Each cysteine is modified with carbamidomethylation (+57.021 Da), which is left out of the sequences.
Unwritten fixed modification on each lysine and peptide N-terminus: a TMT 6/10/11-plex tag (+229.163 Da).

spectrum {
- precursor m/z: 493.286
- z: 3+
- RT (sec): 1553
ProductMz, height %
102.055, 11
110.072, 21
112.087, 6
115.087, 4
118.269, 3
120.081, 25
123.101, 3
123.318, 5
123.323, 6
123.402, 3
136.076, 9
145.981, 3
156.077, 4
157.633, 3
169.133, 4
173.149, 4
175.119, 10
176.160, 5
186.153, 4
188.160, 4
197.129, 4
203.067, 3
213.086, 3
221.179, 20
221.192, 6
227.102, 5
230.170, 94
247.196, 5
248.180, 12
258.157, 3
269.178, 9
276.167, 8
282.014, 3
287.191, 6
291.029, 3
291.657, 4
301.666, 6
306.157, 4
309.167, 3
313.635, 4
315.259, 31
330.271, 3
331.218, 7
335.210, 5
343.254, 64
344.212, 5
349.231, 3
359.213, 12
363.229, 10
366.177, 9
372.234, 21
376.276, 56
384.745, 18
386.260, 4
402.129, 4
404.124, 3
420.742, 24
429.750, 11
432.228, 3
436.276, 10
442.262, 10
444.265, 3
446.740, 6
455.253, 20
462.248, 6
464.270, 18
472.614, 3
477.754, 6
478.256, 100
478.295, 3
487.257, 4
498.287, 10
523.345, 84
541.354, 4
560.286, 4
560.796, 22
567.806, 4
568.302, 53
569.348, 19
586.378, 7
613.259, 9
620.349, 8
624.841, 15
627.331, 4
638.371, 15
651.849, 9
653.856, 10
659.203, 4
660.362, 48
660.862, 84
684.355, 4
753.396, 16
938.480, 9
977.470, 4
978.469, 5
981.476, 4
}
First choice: IPERDDFK (almost certain)
Modified residues: only the fixed ones
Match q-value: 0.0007
Neutral mass: 1476.836 Da
Residues the ladder does not order: P2-E3
Annotation:
102.055  immonium E
112.087  immonium R-NH3
120.081  immonium F
227.102  internal PE
230.170  whole tag
315.259  a1+
343.254  b1+
363.229  b4++
376.276  y1+
420.742  b5++
446.740  y5-NH3++
455.253  y5++
478.256  b6++
523.345  y2+
541.354  a3+
568.302  y7++
569.348  b3+
613.259  internal PERDD
638.371  y3+
753.396  y4+
938.480  b6-NH3+

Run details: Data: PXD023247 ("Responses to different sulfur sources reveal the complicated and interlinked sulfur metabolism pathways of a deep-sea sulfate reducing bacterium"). The specimen is from Oceanidesulfovibrio marinus. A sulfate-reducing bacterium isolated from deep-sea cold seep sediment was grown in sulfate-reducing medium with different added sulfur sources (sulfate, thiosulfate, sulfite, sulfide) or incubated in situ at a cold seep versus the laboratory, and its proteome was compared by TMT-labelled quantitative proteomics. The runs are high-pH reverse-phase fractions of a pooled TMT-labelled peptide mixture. The sample: run type: fraction series; strain: CS1; material: cells. Digestion of the proteins employed trypsin. Acquisition details: instrument Q Exactive Plus, fragmentation HCD.